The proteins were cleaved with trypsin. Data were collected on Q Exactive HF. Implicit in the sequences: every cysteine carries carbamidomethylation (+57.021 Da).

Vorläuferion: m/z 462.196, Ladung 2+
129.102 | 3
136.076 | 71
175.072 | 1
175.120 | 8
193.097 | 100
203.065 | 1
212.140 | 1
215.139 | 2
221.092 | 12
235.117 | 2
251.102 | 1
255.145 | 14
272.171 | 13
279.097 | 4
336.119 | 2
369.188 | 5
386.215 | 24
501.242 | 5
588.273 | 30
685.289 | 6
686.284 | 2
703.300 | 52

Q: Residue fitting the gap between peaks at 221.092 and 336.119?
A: The interval measures 115.027 and matches aspartate (D), residue mass 115.027.

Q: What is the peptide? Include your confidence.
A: GYDSDNPR
How sure: 0.99

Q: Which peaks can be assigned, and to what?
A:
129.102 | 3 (?)
136.076 | 71 (immonium Y)
175.072 | 1 (DS-CO internal)
175.120 | 8 (y1)
193.097 | 100 (a2)
203.065 | 1 (DS internal)
212.140 | 1 (?)
215.139 | 2 (?)
221.092 | 12 (b2)
235.117 | 2 (?)
251.102 | 1 (YD-CO internal)
255.145 | 14 (y2-NH3)
272.171 | 13 (y2)
279.097 | 4 (YD internal)
336.119 | 2 (b3)
369.188 | 5 (y3-NH3)
386.215 | 24 (y3)
501.242 | 5 (y4)
588.273 | 30 (y5)
685.289 | 6 (y6-H2O)
686.284 | 2 (?)
703.300 | 52 (y6)

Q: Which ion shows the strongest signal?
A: m/z: 193.097 | Ion: a2 | Description: the first 2 residues (GY), charge 1+, minus CO

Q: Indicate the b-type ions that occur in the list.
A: b2 and b3.

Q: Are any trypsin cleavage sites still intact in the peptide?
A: Missed sites: 0.

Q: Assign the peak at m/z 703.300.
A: That peak, m/z 703.300, is y6: the last 6 residues (DSDNPR), charge 1+.